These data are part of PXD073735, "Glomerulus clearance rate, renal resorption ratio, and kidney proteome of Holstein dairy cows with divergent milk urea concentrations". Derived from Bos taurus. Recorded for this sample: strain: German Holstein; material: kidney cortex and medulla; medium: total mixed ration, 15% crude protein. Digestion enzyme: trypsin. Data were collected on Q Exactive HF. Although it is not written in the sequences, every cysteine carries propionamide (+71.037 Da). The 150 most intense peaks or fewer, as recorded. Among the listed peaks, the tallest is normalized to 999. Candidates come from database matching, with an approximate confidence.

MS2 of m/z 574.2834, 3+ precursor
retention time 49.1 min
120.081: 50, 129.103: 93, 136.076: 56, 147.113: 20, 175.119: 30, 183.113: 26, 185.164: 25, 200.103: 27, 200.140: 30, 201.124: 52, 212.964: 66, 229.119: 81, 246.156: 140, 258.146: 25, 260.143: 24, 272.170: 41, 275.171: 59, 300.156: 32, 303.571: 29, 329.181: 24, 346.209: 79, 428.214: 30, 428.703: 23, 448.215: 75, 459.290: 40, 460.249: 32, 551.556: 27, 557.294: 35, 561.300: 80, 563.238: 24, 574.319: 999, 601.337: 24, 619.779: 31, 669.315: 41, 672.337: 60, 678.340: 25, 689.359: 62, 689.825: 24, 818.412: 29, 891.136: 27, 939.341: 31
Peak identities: 175.119 (y1 +R), 246.156 (y2 +A), 448.215 (y4 +SD), 561.300 (y5 +L), 689.359 (y6 +Q), 260.143 (b2 +MK), 601.337 (b5 +LDI), 672.337 (y6-NH3), 329.181 (QLS internal)
Ranked matches: {"MKLDIQCEQLSDAR": "secure"}
Modifications: only the fixed ones | Calculated mass: 1719.8284 Da | Precursor error: -0.0 ppm | Share of listed intensity explained: 19% | Cleavages seen: 7 of 13 | Protein match: Ribonuclease inhibitor (RNH1, A0AAA9SSX1) | Organism: Bos taurus | Observed mass: 1719.828 Da | Order taken from the database: M1-K2, L3-I5, Q6-E8, S11-D12